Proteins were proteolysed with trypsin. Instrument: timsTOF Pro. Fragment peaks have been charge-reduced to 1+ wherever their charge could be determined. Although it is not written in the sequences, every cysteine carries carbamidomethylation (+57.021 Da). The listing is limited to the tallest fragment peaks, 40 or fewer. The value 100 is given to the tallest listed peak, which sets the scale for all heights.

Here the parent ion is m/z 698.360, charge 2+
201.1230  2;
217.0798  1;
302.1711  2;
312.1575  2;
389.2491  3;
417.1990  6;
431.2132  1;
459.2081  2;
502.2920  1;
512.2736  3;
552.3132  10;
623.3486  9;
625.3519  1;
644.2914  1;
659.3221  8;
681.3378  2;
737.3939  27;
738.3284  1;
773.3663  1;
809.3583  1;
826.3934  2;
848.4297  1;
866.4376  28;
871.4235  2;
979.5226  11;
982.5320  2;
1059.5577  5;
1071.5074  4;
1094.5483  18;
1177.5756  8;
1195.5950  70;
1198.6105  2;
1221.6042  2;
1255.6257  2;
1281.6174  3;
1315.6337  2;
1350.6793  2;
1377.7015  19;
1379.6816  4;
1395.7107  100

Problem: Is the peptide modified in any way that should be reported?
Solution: Yes, list hydroxyisobutyrylation on K10.

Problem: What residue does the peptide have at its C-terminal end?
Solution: R (arginine).

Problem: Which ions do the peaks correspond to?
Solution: 389.2491 = y(2) +K(hib)R | 552.3132 = y(3) +Y | 623.3486 = y(4) +A | 737.3939 = y(5) +N | 866.4376 = y(6) +E | 979.5226 = y(7) +L | 1094.5483 = y(8) +D | 1195.5950 = y(9) +T | 201.1230 = b(2) +TV | 302.1711 = b(3) +T | 417.1990 = b(4) +D | 659.3221 = b(6) +LE | 773.3663 = b(7) +N | 1221.6042 = b(10) +AYK(hib) | 848.4297 = y(6)-H2O | 1177.5756 = y(9)-H2O | 512.2736 = b(5)-H2O | 826.3934 = b(8)-H2O | 1395.7107 = precursor | 217.0798 = internal TD | 459.2081 = internal TDLE

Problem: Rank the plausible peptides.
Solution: TVTDLENAYK(hib)R (probable, 90%)

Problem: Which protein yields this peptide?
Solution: Beta-hexosaminidase subunit beta (Hexb, P20060), residues 497 to 507.